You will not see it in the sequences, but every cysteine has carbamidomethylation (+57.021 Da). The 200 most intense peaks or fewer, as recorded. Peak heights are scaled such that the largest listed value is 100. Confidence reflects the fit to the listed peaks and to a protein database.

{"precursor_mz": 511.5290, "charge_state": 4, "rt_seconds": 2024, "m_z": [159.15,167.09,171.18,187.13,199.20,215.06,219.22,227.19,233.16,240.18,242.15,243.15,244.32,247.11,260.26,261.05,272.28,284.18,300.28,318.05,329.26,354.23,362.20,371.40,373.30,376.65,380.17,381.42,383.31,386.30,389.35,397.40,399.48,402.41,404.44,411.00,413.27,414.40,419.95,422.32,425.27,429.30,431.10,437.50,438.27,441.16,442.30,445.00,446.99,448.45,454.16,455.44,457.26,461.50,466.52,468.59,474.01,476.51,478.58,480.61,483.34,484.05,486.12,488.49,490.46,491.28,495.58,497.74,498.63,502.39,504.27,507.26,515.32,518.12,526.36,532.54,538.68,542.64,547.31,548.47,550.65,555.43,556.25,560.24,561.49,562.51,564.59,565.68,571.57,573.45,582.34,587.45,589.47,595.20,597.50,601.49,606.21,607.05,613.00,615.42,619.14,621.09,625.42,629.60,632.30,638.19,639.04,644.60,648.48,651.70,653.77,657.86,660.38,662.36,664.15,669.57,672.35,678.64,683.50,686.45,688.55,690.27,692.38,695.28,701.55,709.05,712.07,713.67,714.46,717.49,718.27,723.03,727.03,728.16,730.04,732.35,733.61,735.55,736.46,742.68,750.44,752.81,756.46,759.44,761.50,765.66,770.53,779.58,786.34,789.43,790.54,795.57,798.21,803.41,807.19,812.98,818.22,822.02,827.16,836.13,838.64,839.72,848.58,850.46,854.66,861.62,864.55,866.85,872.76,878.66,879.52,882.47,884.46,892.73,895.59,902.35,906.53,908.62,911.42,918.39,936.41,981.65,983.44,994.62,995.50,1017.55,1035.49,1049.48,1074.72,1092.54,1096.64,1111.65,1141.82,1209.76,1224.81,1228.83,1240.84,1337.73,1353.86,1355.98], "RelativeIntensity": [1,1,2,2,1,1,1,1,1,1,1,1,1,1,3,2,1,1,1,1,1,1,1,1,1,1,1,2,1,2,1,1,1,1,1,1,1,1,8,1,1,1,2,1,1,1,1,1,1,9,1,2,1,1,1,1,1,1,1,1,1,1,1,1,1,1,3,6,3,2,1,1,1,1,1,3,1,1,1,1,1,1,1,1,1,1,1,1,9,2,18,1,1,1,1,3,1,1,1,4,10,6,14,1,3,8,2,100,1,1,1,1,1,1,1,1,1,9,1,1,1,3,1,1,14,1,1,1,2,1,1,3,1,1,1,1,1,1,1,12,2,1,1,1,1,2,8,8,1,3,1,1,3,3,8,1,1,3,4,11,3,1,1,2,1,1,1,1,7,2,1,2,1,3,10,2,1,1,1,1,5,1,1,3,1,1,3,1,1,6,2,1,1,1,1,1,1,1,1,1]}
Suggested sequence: LGEMEKDVFVGHGASLLLK
Confidence: 99%
Mass error: -0.1 ppm; Bond coverage: 15 of 18; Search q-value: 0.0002; Observed mass: 2042.087 Da; Order not fixed by the main ion series: L1-G2, A14-S15, L18-K19
Fragment annotation:
y2: 260.26
y6: 644.60
y7: 701.55
y8: 838.64
y8++: 419.95
y9: 895.59
y10: 994.62
y10++: 497.74
y11++: 571.57
y12++: 621.09
y13++: 678.64
y14++: 742.68
y14+++: 495.58
y15++: 807.19
y16++: 872.76
y16+++: 582.34
y17+++: 625.42
b2: 171.18
b4: 431.10
b7: 803.41
b8: 902.35
b15++: 779.58
b16++: 836.13
b17++: 892.73
y15-H2O++: 798.21
y17-H2O+++: 619.14
b15-H2O++: 770.53
b16-H2O++: 827.16
y9++ or b12+++: 448.45
y8 isotope: 839.72
y10 isotope: 995.50

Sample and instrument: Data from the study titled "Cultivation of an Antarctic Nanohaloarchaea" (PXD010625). Recorded for this sample: run type: fraction series; organism: Candidatus Nanohaloarchaeum antarcticus with Halorubrum lacusprofundi (enrichment co-culture); material: cells (whole cell protein extract); extract: SDS-PAGE gel slice, in-gel trypsin digest; fraction: gel slice 52-95 kDa. Digestion was done with trypsin. The instrument in this experiment was Orbitrap Fusion Lumos. Low-resolution MS/MS; allow 0.5 m/z on fragment masses.